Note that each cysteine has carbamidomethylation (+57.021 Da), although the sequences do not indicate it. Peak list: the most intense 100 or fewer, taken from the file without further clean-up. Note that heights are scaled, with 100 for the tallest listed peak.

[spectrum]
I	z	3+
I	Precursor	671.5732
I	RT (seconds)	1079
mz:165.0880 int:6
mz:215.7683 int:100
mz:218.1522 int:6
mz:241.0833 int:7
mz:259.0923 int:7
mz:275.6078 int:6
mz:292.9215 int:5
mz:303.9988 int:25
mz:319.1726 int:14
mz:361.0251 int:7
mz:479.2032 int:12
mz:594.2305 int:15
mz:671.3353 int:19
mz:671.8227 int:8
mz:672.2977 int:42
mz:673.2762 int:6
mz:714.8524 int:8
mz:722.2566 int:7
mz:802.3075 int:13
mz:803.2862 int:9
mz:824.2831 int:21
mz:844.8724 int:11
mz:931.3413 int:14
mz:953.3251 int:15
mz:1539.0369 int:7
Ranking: {"FSHDGEEEEEDDDCGSR": 0.90}
Modifications: only the fixed ones | Elemental formula: C77H109N23O39S | Calculated mass: 2011.6974 Da | Cleavages seen: 7 of 16 | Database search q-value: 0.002 | Species: Bos taurus | Precursor neutral mass: 2011.698 Da
Peak identities: 319.1726 y3, 479.2032 y4, 594.2305 y5, 802.3075 b7, 824.2831 y7, 931.3413 b8, 953.3251 y8

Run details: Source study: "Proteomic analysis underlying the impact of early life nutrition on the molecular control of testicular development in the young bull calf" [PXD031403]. The sample derives from Bos taurus. Conditions of this sample: material: testes parenchyma. Digestion of the proteins employed trypsin. Data were collected with HCD fragmentation on Q Exactive.